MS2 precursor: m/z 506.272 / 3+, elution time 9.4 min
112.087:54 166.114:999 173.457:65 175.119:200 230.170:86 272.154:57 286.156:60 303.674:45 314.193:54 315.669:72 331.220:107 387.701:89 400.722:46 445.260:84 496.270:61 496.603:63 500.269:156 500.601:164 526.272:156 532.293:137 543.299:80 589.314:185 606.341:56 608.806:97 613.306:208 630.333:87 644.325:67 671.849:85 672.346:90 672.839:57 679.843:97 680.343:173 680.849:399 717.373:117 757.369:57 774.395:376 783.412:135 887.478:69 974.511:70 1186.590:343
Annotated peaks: y1+ at 175.119 | y2+ at 331.220 | y2++ at 166.114 | y4+ at 543.299 | y4++ at 272.154 | y5+ at 630.333 | y5++ at 315.669 | y7++ at 400.722 | y12++ at 608.806 | b3+ at 445.260 | b4+ at 532.293 | b5+ at 589.314 | b6+ at 717.373 | b7+ at 774.395 | b8+ at 887.478 | b9+ at 974.511 | b11+ at 1186.590 | b12++ at 671.849 | y2-NH3+ at 314.193 | y4-NH3+ at 526.272 | y5-NH3+ at 613.306 | y7-NH3+ at 783.412 | b7-NH3+ at 757.369 | prec-H2O+++ at 500.269 | prec-NH3+++ at 500.601 | imm. R-NH3 at 112.087 | intact tag at 230.170 | b12++ isotope at 672.346
Peptide matches:
1. [TMT6plex]-ASGSGQGLSPDRR, 0.99
Calculated monoisotopic mass: 1515.7957 Da; Intensity explained: 78%; Bond coverage: 10 of 12; Protein: Radial spoke head protein 9 homolog (RSPH9, Q9H1X1); Peptide ends: one end was not made by the enzyme; Residues the ladder does not order: S2-G3, P10-D11

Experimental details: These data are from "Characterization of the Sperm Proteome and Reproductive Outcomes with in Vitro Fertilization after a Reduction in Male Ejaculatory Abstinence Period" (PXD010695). The biological material was derived from Homo sapiens. The sample: material: sperm from semen; clinical group: normal. For digestion, trypsin was used. The mass spectrometer used was Orbitrap Fusion, with HCD as the fragmentation method.